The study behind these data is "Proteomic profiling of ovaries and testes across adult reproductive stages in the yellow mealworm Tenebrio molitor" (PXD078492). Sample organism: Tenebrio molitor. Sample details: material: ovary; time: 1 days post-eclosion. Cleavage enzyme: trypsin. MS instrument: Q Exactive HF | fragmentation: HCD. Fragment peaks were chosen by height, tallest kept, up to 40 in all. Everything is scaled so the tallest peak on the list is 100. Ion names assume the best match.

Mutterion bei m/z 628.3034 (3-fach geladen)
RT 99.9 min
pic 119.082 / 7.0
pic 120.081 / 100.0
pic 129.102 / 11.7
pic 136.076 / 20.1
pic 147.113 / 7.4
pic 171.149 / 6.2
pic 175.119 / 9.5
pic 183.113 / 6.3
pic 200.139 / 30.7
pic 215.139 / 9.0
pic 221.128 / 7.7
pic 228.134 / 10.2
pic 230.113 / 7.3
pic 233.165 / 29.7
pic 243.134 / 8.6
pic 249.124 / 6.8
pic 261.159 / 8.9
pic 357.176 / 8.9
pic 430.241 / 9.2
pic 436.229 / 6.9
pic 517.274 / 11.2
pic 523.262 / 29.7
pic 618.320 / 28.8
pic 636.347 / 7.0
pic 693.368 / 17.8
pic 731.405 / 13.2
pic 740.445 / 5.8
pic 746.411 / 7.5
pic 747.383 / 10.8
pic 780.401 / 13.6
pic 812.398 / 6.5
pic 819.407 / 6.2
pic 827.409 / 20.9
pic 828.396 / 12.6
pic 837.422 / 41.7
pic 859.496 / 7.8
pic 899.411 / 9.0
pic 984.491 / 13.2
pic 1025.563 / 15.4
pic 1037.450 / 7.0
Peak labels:
y1 +R: 175.119
y3 +FN: 436.229
y4 +S: 523.262
y5 +L: 636.347
y6 +G: 693.368
y7 +S: 780.401
y8 +G: 837.422
y9 +F: 984.491
b2 +IE: 243.134
b3 +N: 357.176
b8: 899.411
y8-H2O: 819.407
a2: 215.139
internal NI-CO: 200.139
internal NI: 228.134
imm. F: 120.081
Possible identities:
- IENIDENAFGSGLSFNR (prob. 0.99)
Modified residues: none; Elemental formula: C81H123N23O29; Share of listed intensity explained: 54%; Backbone bonds with an ion: 10 of 16; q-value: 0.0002; Order taken from the database: I1-E2, I4-A8, F15-N16